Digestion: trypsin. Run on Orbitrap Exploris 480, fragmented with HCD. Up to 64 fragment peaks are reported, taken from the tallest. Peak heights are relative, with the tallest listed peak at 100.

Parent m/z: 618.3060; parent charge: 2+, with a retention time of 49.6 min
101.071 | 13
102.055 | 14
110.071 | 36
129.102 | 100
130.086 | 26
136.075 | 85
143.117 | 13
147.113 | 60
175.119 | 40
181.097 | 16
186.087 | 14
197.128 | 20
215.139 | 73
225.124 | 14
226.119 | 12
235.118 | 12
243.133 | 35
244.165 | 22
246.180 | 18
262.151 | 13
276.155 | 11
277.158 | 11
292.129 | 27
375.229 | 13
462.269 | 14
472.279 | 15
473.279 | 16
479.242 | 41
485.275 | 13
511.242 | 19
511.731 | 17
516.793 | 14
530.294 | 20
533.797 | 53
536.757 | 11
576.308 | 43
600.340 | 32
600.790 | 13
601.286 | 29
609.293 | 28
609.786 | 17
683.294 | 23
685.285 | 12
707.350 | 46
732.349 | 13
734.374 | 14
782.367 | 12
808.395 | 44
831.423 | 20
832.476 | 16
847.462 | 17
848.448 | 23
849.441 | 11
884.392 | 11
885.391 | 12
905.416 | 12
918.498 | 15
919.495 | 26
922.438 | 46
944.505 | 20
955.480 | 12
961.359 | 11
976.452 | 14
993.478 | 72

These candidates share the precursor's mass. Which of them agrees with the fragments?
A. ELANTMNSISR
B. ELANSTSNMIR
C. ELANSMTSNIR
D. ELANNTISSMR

(A)

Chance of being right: 99%
Marked peaks:
y1: 175.119
y2: 262.151
y4: 462.269
y5: 576.308
y6: 707.350
y7: 808.395
y8: 922.438
y9: 993.478
b2: 243.133
y8-NH3: 905.416
y9-NH3: 976.452
b2-H2O: 225.124
a1: 102.055
a2: 215.139
parent-H2O++: 609.293
parent-NH3++: 609.786